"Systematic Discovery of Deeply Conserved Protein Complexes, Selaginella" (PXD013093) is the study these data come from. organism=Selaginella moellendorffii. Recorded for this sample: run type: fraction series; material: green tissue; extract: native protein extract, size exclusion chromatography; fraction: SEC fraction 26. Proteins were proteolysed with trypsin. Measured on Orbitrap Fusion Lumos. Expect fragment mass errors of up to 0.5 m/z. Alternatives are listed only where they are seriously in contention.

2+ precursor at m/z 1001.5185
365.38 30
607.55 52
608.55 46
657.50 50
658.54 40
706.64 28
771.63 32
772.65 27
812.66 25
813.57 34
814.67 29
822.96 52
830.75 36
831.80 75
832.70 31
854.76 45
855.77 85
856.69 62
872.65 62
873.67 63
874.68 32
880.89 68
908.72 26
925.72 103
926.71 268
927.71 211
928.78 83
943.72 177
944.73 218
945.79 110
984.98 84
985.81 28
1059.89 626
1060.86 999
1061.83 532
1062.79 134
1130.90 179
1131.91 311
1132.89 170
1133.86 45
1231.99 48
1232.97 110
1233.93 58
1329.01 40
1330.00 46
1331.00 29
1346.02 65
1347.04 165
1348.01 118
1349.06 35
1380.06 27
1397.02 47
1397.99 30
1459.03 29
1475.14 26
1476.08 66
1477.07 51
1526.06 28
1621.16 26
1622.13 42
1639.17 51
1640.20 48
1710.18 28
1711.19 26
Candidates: {"IIDWENTAPQQVEIAFK": 0.99}
PTMs: none
Molecular formula: C92H140N22O28
Calculated monoisotopic mass: 2001.0207 Da
Cleavages seen: 8 of 16
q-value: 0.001
Neutral mass: 2001.022 Da
Order not shown by the fragments: I1-W4, P9-Q11, E13-I14, A15-K17
Identified fragments:
| m/z | ion |
|---|---|
| 1059.89 | y(9) |
| 926.71 | b(8)-NH3 |
| 944.73 | y(8)-H2O |
| 1130.90 | y(10) |
| 943.72 | b(8) |
| 945.79 | y(8)-H2O 13C |
| 925.72 | b(8)-H2O |
| 855.77 | b(7)-NH3 |
| 1346.02 | y(12) |
| 872.65 | b(7) |
| 607.55 | y(5) |
| 657.50 | b(5) |
| 1231.99 | y(11) |
| 854.76 | b(7)-H2O |
| 1329.01 | y(12)-NH3 |
| 771.63 | b(6) |
| 365.38 | y(3) |
| 706.64 | y(6) |
| 1621.16 | b(14)-NH3 |
| 1475.14 | y(13) |